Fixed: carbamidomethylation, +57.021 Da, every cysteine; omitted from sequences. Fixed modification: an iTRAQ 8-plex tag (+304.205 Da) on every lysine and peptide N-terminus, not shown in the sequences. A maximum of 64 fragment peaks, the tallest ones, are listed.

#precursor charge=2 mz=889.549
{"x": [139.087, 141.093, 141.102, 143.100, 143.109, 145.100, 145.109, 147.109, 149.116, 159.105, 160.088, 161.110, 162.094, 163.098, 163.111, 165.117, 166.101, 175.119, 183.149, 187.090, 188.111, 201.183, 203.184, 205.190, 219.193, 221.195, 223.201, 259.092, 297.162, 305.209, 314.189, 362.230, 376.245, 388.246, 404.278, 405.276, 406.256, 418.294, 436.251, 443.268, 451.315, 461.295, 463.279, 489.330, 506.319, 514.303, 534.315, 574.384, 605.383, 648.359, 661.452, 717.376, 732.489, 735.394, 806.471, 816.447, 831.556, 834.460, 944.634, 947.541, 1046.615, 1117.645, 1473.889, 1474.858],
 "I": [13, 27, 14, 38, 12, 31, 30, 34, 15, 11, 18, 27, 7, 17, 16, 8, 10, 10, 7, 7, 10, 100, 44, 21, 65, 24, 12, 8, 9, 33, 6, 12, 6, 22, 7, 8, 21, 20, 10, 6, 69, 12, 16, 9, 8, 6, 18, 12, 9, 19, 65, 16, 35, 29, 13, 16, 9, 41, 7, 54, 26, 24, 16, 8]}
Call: TGANSVLVAPLK
Probability correct: 99%
Close rivals: none found
Modified residues: only the fixed ones
Cleavages seen: 10 of 11
Organism: Microcystis aeruginosa
Observed mass: 1777.083 Da
Order not fixed by the main ion series: P10-L11
Peaks accounted for: 305.209 -> tag ion, 406.256 -> b1, 451.315 -> y1, 463.279 -> b2, 506.319 -> a3, 534.315 -> b3, 648.359 -> b4, 661.452 -> y3, 717.376 -> b5-H2O, 732.489 -> y4, 735.394 -> b5, 816.447 -> b6-H2O, 831.556 -> y5, 834.460 -> b6, 944.634 -> y6, 947.541 -> b7, 1046.615 -> b8, 1117.645 -> b9

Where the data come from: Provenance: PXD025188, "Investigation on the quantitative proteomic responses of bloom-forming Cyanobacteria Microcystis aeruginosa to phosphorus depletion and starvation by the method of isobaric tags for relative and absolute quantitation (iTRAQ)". Origin (species): Microcystis aeruginosa. The proteins were cleaved with trypsin. Acquired on Q Exactive HF with HCD.